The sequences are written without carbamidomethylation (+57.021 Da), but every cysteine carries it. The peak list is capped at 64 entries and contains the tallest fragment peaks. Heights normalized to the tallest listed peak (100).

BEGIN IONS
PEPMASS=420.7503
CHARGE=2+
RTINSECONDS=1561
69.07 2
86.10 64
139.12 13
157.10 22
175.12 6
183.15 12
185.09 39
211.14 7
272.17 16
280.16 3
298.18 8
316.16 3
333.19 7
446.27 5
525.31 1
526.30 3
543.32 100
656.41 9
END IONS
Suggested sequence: SPIPISAR
ID confidence: 0.99
Also possible: none found
Molecular formula: C37H65N11O11
Calculated mass: 839.4865 Da
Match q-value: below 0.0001
Taxon: Sordaria macrospora
Measured neutral mass: 839.486 Da
Order not shown by the fragments: S1-P2, S6-A7
Explained peaks: 86.10 imm. L/I | 157.10 a2 | 175.12 y1 | 183.15 internal PI-CO | 185.09 b2 | 211.14 internal PI | 272.17 y5^2 | 280.16 b3-H2O | 298.18 b3 | 316.16 y3-NH3 | 333.19 y3 | 446.27 y4 | 525.31 y5-H2O | 526.30 y5-NH3 | 543.32 y5 | 656.41 y6

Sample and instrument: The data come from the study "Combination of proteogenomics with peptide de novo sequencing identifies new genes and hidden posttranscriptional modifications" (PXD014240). The sample under study is from Sordaria macrospora. The sample: strain: R19027 (wild type); genotype: wild type; genome: PRJNA391581; material: mycelium; time: 7 days; medium: BMM liquid medium; method: trypsin digestion, pH 8. The protease used was trypsin.